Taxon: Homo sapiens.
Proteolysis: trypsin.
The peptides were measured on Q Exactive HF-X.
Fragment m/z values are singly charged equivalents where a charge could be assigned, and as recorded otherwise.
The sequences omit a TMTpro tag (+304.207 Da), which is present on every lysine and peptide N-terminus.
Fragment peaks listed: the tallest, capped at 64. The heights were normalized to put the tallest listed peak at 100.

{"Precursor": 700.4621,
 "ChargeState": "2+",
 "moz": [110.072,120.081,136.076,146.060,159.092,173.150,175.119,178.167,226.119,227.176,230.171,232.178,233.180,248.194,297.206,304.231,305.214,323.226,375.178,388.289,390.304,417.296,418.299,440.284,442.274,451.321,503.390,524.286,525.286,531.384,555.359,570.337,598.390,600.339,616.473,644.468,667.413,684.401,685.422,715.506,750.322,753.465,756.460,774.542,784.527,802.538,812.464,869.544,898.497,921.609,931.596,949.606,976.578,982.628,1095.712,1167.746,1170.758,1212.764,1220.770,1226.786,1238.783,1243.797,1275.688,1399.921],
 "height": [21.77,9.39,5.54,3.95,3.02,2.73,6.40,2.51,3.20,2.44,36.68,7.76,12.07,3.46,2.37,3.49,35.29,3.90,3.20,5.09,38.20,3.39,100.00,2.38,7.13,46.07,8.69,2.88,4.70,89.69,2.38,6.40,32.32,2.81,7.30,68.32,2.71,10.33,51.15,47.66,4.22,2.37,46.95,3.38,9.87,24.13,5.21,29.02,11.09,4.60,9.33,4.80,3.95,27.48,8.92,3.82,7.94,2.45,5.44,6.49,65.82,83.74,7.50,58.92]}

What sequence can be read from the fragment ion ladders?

Neutral mass 1398.910 Da (precursor m/z 700.4621, 2+).

y series, C-terminal residue first, counted from water plus a proton (19.018):
y1 451.321: +432.303 = K(+304.21)
y2 598.390: +147.069 = F
y3 685.422: +87.032 = S
y4 756.460: +71.038 = A
y5 869.544: +113.084 = L/I
y6 982.628: +113.084 = L/I
Difference between MH+ and the last y ion: 417.29 = L/I with the terminal +304.21

In the b series, reading runs from the N-terminus and begins at a proton (1.007):
b1 418.299: +417.292 = L/I with the terminal +304.21
b2 531.384: +113.085 = L/I
b3 644.468: +113.084 = L/I
b4 715.506: +71.038 = A
b5 802.538: +87.032 = S
b6 949.606: +147.068 = F
Whole peptide (MH+, less water) minus the last b ion: 432.30 = K(+304.21)

Peptide match LLLASFK; calc. mass 1398.910 Da. The mass differences alone cannot distinguish L from I.

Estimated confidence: secure, 99%
Fragment matches: b1 418.299; b2 531.384; b3 644.468; precursor 1399.921; y3 685.422; b4 715.506; y4 756.460; y1 451.321; a1 390.304; intact tag 305.214; y2 598.390; y5 869.544; y6 982.628; b5 802.538; b5-H2O 784.527; Imm-F 120.081; b6-H2O 931.596; a2 503.390; a3 616.473; b6 949.606; a6 921.609; a5 774.542; y3-H2O 667.413; internal LL 227.176